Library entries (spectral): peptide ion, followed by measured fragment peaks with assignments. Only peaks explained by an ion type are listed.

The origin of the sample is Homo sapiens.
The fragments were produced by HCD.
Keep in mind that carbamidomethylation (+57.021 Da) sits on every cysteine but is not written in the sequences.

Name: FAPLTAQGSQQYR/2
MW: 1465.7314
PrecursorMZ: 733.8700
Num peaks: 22
120.081 18 imm. F
136.075 4 imm. Y
175.119 27 y1
183.149 48 PL-CO internal
191.118 17 a2
211.144 28 PL internal
215.139 9 LT internal
219.112 7 b2
294.180 10 PLT-H2O internal
312.192 19 PLT internal
316.165 8 b3
433.707 6 y7++
615.816 25 y11-H2O++
624.820 100 y11++
681.330 8 y5
738.348 67 y6
866.407 70 y7
937.441 51 y8
1021.475 6 y9-NH3
1038.493 94 y9
1151.578 11 y10
1248.629 29 y11
P(correct): 0.99

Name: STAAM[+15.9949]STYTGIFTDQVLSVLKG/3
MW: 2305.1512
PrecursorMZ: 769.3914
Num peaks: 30
120.081 100 imm. F
136.076 14 imm. Y
171.077 14 b2-H2O
189.088 12 b2
204.134 45 y2
217.082 9 TD internal
221.128 13 FT-CO internal
242.113 19 b3-H2O
244.094 11 DQ internal
249.123 14 FT internal
260.124 9 b3
317.218 49 y3
331.161 12 b4
345.140 13 TDQ internal
416.286 23 y4
460.186 10 b5-H2O
478.195 14 b5
492.207 10 FTDQ internal
503.318 70 y5
616.402 81 y6
715.471 34 y7
826.506 15 y8-NH3
843.529 19 y8
958.557 38 y9
969.399 20 b10-H2O
987.406 18 b10
1059.607 35 y10
1082.483 10 b11-H2O
1100.487 11 b11
1206.673 29 y11
P(correct): 0.99